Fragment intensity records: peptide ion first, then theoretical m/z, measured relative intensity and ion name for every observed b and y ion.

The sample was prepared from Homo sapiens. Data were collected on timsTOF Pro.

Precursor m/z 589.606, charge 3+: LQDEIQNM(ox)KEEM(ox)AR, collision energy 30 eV
242.150;36.9 <b_2>
486.219;31.8 <b_4>
520.729;48.7 <y_8++>
599.304;44.1 <b_5>
641.300;97.4 <y_10++>
651.277;40.0 <y_5>
705.821;56.4 <y_11++>
763.335;100.0 <y_12++>
779.372;30.8 <y_6>
827.364;83.6 <y_13++>
841.405;28.2 <b_7>
926.407;26.7 <y_7>
1040.450;54.3 <y_8>
1168.509;58.0 <y_9>

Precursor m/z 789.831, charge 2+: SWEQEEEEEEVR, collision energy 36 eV
274.119;74.4 <b_2>
274.187;40.1 <y_2>
403.161;100.0 <b_3>
403.230;50.6 <y_3>
531.220;43.6 <b_4>
532.273;90.1 <y_4>
660.262;64.6 <b_5>
661.315;75.6 <y_5>
789.305;52.9 <b_6>
790.358;51.2 <y_6>
919.400;77.9 <y_7>
1048.443;67.4 <y_8>
1176.433;69.2 <b_9>
1176.501;61.0 <y_9>
1305.544;20.3 <y_10>

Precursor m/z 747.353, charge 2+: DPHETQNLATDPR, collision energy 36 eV
272.172;98.4 <y_2>
479.188;81.5 <b_4>
580.236;65.4 <b_5>
708.295;55.4 <b_6>
914.469;36.9 <y_8>
1015.517;100.0 <y_9>
1107.506;71.5 <b_10>
1144.559;58.4 <y_10>
1222.533;63.1 <b_11>

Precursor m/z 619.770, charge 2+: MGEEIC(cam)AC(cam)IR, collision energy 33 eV
318.112;16.9 <b_3>
447.154;45.6 <b_4>
448.234;11.7 <y_3>
519.271;15.0 <y_4>
679.301;100.0 <y_5>
720.269;14.2 <b_6>
791.306;4.0 <b_7>
792.385;16.7 <y_6>
921.428;6.3 <y_7>
1050.471;12.7 <y_8>
1107.492;5.6 <y_9>